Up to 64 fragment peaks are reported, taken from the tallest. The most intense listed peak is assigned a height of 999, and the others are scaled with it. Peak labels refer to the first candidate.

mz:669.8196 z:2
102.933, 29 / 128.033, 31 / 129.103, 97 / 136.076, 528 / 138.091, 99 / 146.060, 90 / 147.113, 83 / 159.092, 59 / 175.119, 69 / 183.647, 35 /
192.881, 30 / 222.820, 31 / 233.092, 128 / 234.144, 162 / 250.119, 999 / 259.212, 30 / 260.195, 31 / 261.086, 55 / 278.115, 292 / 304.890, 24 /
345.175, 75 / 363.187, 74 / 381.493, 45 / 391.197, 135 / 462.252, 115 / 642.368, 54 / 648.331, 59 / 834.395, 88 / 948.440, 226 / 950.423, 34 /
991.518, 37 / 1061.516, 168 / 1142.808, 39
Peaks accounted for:
147.113	y1
234.144	y2
363.187	y3
462.252	y4
648.331	y5
834.395	y7
948.440	y8
1061.516	y9
278.115	b2
391.197	b3
129.103	y1-18
345.175	y3-18
261.086	b2-17
250.119	a2
136.076	Imm-Y
159.092	Imm-W
Call: NYINGEWVESK, probability 99%
Calculated monoisotopic mass: 1337.6252 Da; Mass error: -0.4 ppm; Explained intensity: 79%; Cleavages seen: 8 of 10; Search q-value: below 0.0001; Species: Bacillus subtilis

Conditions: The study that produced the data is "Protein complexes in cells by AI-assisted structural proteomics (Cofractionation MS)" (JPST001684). This sample is of Bacillus subtilis subsp. subtilis str. 168 origin. Recorded for this sample: strain: 168. The digesting enzyme was trypsin. MS/MS acquired on Q Exactive.